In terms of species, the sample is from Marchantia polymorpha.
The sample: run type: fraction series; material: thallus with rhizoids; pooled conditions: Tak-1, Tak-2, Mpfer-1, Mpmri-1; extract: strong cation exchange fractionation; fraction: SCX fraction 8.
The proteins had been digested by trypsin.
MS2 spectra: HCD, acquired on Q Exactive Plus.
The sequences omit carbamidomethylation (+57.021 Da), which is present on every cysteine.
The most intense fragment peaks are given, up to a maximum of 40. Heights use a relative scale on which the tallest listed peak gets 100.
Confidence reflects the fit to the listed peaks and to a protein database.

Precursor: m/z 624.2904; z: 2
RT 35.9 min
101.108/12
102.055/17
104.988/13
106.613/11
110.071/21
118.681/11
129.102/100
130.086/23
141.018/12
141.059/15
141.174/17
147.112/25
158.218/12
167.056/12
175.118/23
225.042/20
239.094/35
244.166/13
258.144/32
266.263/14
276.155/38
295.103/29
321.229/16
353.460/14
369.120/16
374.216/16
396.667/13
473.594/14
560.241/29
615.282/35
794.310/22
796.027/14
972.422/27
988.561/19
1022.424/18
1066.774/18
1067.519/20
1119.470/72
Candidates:
- KPLDWCGDEK - confident
Modified residues: only the fixed ones
Matched intensity: 54%
Observed mass: 1246.566 Da
Order not shown by the fragments: L3-D4, W5-D8
Matched peaks: 147.11 is y1; 276.16 is y2; 794.31 is y6; 1022.42 is y8; 1119.47 is y9; 560.24 is y9^2; 972.42 is b8; 129.10 is y1-H2O; 130.09 is y1-NH3; 258.14 is y2-H2O; 321.23 is b3-H2O; 101.11 is a1; 615.28 is parent-H2O^2; 102.06 is E immonium